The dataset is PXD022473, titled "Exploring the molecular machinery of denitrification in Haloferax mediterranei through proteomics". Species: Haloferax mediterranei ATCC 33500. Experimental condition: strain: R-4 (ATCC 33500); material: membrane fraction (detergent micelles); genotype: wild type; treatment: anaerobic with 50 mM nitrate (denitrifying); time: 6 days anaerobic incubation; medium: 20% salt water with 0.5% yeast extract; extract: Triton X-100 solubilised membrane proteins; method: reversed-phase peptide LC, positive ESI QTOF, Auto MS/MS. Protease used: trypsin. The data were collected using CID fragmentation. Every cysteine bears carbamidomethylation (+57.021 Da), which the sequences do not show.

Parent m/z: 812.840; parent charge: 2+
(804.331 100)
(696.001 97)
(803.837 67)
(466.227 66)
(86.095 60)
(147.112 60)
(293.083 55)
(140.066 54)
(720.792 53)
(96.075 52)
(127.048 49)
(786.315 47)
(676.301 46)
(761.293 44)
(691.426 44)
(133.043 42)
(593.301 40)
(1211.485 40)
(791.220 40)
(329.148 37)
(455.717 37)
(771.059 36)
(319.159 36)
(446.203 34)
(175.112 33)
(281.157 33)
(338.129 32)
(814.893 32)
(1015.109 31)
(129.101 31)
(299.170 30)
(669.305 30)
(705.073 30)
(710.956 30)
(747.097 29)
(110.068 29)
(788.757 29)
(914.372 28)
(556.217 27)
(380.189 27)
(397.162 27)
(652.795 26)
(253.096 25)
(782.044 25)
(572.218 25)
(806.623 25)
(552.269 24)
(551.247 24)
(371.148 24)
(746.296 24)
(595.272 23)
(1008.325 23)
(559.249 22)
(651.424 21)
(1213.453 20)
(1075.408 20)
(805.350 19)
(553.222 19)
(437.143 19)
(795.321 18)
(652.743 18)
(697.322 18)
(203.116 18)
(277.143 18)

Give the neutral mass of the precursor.
1623.665 Da, calculated as (m/z − 1.00728) × 2.

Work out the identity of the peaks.
ion	m/z
y1	147.112
y3	319.159
y4	466.227
y5	595.272
y8	914.372
y10	1211.485
b3	299.170
b5	551.247
y1-H2O	129.101
b3-H2O	281.157
precursor-H2O++	803.837
precursor-NH3++	804.331
Imm-L/I	86.095
Imm-C(cam)	133.043

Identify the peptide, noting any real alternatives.
NALDHCGFDEFGDK, 0.99

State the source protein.
FMN reductase (ssuE1, I3R8J6), residues 90 to 103.